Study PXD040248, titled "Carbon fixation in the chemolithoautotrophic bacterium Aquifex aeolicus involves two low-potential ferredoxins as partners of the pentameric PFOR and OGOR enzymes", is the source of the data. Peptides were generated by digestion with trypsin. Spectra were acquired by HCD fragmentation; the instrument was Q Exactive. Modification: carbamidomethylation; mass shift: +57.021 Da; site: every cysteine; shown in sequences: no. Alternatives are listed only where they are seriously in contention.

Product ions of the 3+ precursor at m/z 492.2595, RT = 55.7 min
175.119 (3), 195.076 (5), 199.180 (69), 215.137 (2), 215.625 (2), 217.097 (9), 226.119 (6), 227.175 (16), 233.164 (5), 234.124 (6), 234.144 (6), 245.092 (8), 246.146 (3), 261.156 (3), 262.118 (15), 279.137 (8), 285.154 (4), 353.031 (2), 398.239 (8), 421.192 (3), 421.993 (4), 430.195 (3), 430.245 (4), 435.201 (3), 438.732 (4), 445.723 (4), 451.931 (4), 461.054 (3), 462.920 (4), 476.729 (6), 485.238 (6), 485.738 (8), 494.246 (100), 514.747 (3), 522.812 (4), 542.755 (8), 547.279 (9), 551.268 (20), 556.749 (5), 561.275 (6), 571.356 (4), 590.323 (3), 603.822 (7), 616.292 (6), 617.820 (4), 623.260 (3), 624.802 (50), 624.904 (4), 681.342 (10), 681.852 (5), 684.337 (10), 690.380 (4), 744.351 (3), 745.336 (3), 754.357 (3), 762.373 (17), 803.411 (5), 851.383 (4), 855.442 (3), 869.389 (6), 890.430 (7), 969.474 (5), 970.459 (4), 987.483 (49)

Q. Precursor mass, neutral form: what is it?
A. A neutral mass of 1473.757 Da follows from (m/z − 1.00728) × 3.

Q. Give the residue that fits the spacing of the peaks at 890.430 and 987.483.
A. Subtraction gives 97.053, which matches the residue mass of proline (P) (97.053).

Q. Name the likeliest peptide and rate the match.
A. LIFNPQGDREASK
How sure: firm

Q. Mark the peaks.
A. {"y2": 234.144, "y5": 590.323, "y7": 762.373, "y8": 890.430, "y8^2": 445.723, "y9": 987.483, "y9^2": 494.246, "y10^2": 551.268, "y11^2": 624.802, "y12^2": 681.342, "b2": 227.175, "y9-H2O": 969.474, "y9-NH3": 970.459, "y9-H2O^2": 485.238, "y10-NH3^2": 542.755, "y11-NH3^2": 616.292, "a2": 199.180, "internal PQ": 226.119, "internal FN-CO": 234.124, "internal FN": 262.118}